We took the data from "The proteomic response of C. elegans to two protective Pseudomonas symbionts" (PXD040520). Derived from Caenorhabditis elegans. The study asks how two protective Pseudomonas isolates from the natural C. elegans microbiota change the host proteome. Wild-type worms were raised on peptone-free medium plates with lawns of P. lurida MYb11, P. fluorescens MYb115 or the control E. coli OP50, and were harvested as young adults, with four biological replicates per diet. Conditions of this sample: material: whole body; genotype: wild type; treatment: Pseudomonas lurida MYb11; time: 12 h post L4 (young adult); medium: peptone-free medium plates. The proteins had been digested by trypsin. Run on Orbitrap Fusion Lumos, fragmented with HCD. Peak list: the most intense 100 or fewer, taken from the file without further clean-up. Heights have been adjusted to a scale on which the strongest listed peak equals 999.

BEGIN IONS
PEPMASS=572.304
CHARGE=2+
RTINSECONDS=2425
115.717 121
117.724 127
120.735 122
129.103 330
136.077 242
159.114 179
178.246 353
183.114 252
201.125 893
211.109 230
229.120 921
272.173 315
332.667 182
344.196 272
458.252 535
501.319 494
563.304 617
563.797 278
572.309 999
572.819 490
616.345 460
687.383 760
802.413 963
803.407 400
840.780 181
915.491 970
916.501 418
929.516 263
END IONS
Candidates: {"EVLDADTKPR": "confident"}
Mods: none
Molecular formula: C48H82N14O18
Backbone bonds with an ion: 6 of 9
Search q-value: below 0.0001
Protein: Glycoside hydrolase family 31 N-terminal domain-containing protein (aagr-4, O17352)
Position in protein: 289-298
Precursor neutral mass: 1142.593 Da
Stretches of unproven order: E1-V2, T7-K8, P9-R10
Marked peaks: 572.31 precursor++ | 915.49 y8+ | 802.41 y7+ | 229.12 b2+ | 201.13 a2+ | 687.38 y6+ | 563.30 precursor-H2O++ | 458.25 y8++ | 501.32 y4+ | 616.35 y5+ | 916.50 y8+ isotope | 272.17 y2+ | 563.80 precursor-NH3++ | 344.20 y6++ | 211.11 b2-H2O+